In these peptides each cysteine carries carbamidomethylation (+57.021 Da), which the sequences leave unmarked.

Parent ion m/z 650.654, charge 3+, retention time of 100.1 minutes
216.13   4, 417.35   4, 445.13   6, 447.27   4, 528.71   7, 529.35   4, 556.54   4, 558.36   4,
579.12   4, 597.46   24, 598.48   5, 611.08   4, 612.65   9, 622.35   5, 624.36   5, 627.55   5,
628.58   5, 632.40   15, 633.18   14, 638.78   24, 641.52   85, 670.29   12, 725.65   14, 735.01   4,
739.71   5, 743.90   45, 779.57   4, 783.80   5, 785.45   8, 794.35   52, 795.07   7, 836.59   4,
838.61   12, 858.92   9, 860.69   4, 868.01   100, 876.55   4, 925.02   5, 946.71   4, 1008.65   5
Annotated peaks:
216.13  b_2
612.65  y_11(2+)
670.29  y_12(2+)
743.90  y_13(2+)
785.45  y_6
794.35  y_14(2+)
858.92  y_15-H2O(2+)
868.01  y_15(2+)
925.02  y_16(2+)
Peptide call: TNFTFDGAHSSLEFQIK(+8.01)
Assignment confidence: 0.99
Runners-up: n/a
Chemical formula: C82[13C]6H128N20[15N]2O28
Monoisotopic mass: 1948.9410 Da
Matched intensity: 45%
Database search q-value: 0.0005
Protein match: UPF0312 protein SAV2687 (SAV2687, Q99QV4)
Neutral mass: 1948.940 Da
Order taken from the database: G7-S11, L12-K17

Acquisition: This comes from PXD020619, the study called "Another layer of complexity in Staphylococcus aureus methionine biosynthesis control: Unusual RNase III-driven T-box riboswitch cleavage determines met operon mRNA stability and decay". Sample source (organism): Staphylococcus aureus subsp. aureus str. Newman. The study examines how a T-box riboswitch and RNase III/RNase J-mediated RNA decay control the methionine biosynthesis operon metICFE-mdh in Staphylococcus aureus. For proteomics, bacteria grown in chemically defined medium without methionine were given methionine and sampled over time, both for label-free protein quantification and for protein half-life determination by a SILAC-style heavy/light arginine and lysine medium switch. Protease used: trypsin. The method of fragmentation was CID. Fragment masses are of low resolution, good to about 0.5 m/z.